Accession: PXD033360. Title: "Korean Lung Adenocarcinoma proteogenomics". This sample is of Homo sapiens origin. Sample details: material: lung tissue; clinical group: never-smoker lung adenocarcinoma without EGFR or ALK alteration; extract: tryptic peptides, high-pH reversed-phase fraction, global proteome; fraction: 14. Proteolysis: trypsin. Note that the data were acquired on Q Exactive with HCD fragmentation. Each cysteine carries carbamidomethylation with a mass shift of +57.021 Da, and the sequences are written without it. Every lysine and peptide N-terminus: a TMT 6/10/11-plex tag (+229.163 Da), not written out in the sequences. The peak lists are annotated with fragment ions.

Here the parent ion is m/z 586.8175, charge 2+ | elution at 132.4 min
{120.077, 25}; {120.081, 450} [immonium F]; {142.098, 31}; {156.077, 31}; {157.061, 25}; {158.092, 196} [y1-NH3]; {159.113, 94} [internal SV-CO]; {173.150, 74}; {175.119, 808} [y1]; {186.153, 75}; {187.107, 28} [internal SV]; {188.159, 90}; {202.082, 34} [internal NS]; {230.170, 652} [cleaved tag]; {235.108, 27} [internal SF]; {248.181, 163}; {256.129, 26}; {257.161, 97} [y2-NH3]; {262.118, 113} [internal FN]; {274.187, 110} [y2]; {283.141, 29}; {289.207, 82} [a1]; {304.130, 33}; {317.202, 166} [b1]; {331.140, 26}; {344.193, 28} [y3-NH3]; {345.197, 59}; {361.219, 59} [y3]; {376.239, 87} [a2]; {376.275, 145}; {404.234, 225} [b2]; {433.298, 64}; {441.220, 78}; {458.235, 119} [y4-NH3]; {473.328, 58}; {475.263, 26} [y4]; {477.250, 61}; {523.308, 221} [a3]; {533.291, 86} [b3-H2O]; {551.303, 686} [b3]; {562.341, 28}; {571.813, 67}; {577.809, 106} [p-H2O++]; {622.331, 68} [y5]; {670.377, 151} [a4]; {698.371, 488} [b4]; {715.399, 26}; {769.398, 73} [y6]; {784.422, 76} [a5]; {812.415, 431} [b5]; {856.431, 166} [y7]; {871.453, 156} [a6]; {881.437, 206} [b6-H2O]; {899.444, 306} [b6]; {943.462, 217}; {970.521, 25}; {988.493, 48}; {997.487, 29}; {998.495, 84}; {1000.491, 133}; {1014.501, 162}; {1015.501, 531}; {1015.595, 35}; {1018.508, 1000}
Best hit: SSFFNSVR (99%)
Chemical formula: C50[13C]4H82N13[15N]O15 | Monoisotopic mass: 1171.6189 Da | Intensity explained: 66% | Backbone bonds with an ion: 7 of 7 | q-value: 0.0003 | Protein: Interferon-induced protein 44 (IFI44, Q8TCB0) | Residues: 200-207 | Species: Homo sapiens | Precursor neutral mass: 1171.620 Da